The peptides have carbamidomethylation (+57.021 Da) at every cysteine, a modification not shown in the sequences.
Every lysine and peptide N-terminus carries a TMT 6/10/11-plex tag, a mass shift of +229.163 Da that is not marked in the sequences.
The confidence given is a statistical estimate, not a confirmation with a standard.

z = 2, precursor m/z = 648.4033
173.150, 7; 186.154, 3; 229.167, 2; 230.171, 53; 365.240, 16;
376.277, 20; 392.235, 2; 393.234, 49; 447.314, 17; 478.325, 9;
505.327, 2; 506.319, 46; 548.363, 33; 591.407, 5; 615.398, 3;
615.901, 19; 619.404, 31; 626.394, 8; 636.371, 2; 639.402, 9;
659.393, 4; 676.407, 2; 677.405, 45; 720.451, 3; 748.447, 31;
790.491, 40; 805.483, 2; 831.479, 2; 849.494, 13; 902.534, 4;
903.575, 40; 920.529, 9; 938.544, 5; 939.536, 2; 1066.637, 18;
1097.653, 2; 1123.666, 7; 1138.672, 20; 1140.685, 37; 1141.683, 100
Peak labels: 376.277 y1 +K, 447.314 y2 +A, 548.363 y3 +T, 677.405 y4 +E, 790.491 y5 +I, 903.575 y6 +L, 393.234 b1 +Y, 506.319 b2 +L, 619.404 b3 +I, 748.447 b4 +E, 849.494 b5 +T, 920.529 b6 +A, 659.393 y4-H2O, 831.479 b5-H2O, 365.240 a1, 478.325 a2, 591.407 a3, 720.451 a4, 639.402 prec-H2O²⁺, 230.171 tag ion
Call: YLIETAK [secure, 99%]
Source protein: Flagellar associated protein (CHLRE_14g614850v5, A0A2K3CXH6) | Protein's organism: Chlamydomonas reinhardtii | Residues the ladder does not order: none

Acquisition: The sample was prepared from Chlamydomonas reinhardtii. Recorded for this sample: material: extracellular vesicles from culture medium. Proteins were digested with trypsin. Acquisition: HCD on Orbitrap Fusion.